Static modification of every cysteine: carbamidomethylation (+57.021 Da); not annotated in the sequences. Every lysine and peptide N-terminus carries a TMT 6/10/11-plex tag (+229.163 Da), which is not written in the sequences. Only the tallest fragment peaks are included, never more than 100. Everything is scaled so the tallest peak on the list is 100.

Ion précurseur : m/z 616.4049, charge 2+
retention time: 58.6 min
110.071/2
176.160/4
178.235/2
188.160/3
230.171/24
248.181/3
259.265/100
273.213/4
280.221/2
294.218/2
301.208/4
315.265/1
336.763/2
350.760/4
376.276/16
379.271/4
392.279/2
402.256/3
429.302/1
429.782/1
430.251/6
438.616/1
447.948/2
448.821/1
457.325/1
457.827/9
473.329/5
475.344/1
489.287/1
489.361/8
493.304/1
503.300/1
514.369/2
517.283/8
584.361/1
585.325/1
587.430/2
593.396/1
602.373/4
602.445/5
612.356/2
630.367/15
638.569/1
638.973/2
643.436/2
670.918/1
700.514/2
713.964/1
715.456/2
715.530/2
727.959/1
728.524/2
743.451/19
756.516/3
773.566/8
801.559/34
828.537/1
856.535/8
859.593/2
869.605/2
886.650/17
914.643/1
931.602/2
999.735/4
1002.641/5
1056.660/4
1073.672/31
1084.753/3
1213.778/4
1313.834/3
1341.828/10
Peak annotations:
376.276 y1 +K
489.361 y2 +I
602.445 y3 +L
715.530 y4 +L
931.602 y6 +ES
301.208 b1 +A
430.251 b2 +E
517.283 b3 +S
630.367 b4 +L
743.451 b5 +L
856.535 b6 +I
612.356 b4-H2O
273.213 a1
402.256 a2
489.287 a3
602.373 a4
715.456 a5
828.537 a6
230.171 cleaved tag
Interpretation: AESLLIK
Probability: 99%
Modified residues: only the fixed ones; Monoisotopic mass: 1230.7953 Da; Mass error: -0.1 ppm; Intensity explained: 30%; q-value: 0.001; Source protein: N-acetylglucosamine-6-phosphate deacetylase (nagA, O34450); Species: Bacillus subtilis; Precursor neutral mass: 1230.795 Da

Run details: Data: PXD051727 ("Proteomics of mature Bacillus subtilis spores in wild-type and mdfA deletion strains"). Source organism: Bacillus subtilis PY79. The digestion used trypsin. Acquired on Orbitrap Fusion.